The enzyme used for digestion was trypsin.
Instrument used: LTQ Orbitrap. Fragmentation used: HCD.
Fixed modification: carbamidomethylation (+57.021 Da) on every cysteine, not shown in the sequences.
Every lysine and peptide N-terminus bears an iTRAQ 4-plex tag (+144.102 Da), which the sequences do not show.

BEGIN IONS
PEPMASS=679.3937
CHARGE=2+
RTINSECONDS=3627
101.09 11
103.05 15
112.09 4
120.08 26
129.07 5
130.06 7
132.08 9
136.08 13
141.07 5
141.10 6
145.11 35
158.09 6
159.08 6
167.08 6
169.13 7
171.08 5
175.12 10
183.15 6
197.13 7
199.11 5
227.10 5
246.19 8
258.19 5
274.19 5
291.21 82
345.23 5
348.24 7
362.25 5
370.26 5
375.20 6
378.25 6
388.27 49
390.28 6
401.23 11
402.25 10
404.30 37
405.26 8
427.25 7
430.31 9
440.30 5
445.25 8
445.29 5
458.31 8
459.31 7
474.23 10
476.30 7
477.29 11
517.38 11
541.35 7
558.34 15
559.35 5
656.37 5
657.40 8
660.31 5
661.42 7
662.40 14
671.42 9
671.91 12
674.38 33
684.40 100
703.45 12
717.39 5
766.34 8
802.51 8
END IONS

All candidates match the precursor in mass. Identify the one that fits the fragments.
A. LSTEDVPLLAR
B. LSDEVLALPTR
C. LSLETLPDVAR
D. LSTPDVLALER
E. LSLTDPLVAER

Option E, LSLTDPLVAER. Matched b and y ions stand at 3 for A, 3 for B, 4 for C, 3 for D and 8 for E.

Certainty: almost certain
Peak labels:
684.40 y6
145.11 cleaved tag
674.38 b5
175.12 y1
430.31 a3
458.31 b3
541.35 b4-H2O
375.20 y3
158.09 y1-NH3
258.19 b1
345.23 b2
656.37 b5-H2O
440.30 b3-H2O
559.35 b4
112.09 imm. R-NH3